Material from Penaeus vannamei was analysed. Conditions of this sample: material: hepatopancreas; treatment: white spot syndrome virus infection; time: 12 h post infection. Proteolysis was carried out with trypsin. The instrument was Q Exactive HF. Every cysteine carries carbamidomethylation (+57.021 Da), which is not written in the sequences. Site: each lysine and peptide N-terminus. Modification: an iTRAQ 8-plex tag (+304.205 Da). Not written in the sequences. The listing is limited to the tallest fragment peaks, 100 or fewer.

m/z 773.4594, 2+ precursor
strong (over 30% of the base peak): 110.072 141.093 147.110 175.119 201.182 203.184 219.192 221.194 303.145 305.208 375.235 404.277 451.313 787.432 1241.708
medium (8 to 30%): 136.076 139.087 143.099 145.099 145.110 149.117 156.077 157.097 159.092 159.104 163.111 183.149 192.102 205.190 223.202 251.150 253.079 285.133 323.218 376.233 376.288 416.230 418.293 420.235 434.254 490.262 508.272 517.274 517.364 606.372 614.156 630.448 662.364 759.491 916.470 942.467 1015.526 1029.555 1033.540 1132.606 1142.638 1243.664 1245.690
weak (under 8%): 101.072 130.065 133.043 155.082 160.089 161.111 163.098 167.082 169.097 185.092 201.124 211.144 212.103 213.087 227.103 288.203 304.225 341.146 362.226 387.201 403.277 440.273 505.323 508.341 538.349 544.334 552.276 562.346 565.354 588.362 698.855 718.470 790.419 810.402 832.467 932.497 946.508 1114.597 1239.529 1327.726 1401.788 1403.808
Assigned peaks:
175.119 → y1 +R
288.203 → y2 +I
375.235 → y3 +S
490.262 → y4 +N[+0.9840]
787.432 → y7 +PSI
916.470 → y8 +E
1029.555 → y9 +I
1142.638 → y10 +L
404.277 → b1 +V
517.364 → b2 +L
630.448 → b3 +I
759.491 → b4 +E
376.288 → a1
Call: VLIEPSIN[+0.9840]SIR (0.99)
Modified residues: deamidation on N8
Formula: C62[13C]7H120N17[15N]O21
Calculated mass: 1544.9081 Da
Precursor mass error: -2.5 ppm
Bond coverage: 8 of 10
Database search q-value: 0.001
Protein: Actin-related protein 2/3 complex subunit 4 (C7M84_000765, A0A423TVN9)
Residues: 61-71
Residues whose order the peaks leave open: P5-I7